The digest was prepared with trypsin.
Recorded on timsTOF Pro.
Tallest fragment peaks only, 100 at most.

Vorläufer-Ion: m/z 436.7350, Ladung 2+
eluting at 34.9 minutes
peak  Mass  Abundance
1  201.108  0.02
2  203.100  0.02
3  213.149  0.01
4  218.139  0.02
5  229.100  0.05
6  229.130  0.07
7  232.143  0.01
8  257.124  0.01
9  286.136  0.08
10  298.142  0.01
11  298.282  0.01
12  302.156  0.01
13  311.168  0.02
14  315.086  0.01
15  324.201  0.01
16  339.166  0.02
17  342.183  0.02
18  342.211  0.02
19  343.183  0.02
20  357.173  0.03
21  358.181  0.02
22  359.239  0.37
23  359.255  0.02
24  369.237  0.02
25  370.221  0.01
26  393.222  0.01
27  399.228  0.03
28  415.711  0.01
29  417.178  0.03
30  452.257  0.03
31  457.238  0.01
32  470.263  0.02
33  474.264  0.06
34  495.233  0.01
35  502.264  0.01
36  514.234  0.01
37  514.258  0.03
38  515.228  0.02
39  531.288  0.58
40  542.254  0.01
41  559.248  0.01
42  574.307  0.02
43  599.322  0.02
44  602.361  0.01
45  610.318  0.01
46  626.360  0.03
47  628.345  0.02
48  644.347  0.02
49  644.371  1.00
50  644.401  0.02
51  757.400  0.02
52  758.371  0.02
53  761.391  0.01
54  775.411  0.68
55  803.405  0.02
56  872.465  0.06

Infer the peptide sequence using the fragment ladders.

The precursor ion (m/z 436.7350, charge 2+) has a neutral mass of 871.455 Da.

In the y series, reading runs from the C-terminus and begins at water plus a proton (19.018):
y? 359.239: +340.221 = a gap (residues unknown)
y? 474.264: +115.025 = D
y? 531.288: +57.024 = G
y? 644.371: +113.083 = L/I
y? 775.411: +131.040 = M
The whole peptide (MH+) lies 97.05 above the last y ion, matching P

b series read N-terminus first; origin at a proton (1.007):
b2 229.100: +228.093 = maybe D + L/I, or E + V, or M + P, or N + N; order not shown
b3 342.183: +113.083 = L/I
b5 514.234: +172.051 = maybe D + G; order not shown
How far from the last b ion to MH+ minus water? 340.22 = a gap (residues unknown)

Partial sequence: PMLGD<gap 340.221>. Leu and Ile weigh the same, so both are written L.

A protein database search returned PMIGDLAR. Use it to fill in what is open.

340.221: LAR, 340.222 by calculation
Its calculated mass is 871.459 Da, and the precursor gives 871.455.

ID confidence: high, 99%
Peak labels:
201.11	a2
229.10	b2
229.13	y2-NH3
342.18	b3
342.21	y3-NH3
359.24	y3
417.18	internal-MIGD
457.24	y4-NH3
474.26	y4
514.23	b5
514.26	y5-NH3
531.29	y5
626.36	y6-H2O
644.37	y6
757.40	y7-H2O
775.41	y7
872.47	p